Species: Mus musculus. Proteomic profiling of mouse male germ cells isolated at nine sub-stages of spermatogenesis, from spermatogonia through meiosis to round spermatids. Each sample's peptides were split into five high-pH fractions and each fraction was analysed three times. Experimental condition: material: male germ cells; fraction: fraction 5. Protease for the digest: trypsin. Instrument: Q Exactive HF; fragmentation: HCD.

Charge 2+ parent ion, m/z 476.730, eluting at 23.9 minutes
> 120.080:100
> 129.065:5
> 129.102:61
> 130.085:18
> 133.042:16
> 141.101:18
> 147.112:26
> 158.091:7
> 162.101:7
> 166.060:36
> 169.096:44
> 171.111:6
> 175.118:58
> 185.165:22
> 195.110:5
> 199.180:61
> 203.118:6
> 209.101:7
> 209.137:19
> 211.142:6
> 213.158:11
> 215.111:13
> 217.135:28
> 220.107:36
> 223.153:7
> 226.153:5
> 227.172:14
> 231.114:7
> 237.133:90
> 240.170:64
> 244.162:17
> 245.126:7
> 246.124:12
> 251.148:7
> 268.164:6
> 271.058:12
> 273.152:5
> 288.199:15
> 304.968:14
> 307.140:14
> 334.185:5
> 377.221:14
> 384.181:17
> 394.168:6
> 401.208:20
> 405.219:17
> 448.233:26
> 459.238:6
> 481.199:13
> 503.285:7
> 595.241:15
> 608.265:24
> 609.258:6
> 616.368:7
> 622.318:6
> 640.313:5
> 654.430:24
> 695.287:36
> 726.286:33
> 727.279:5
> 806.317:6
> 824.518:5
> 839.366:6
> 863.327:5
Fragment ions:
m/z 147.112: y1 +K
m/z 307.140: y2 +C(+57.02)
m/z 394.168: y3 +S
m/z 481.199: y4 +S
m/z 595.241: y5 +N
m/z 726.286: y6 +M
m/z 839.366: y7 +L
m/z 227.172: b2 +LL
m/z 129.102: y1-H2O
m/z 130.085: y1-NH3
m/z 199.180: a2
m/z 133.042: imm C(cam)
Candidate: LLMNSSC(+57.02)K
Confidence in the match: 99%
Chemical formula: C38H69N11O13S2
Calculated monoisotopic mass: 951.4518 Da
Explained intensity: 23%
Bonds covered: 7 of 7
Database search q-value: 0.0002
Species: Mus musculus
Measured neutral mass: 951.445 Da
Residues whose order the peaks leave open: none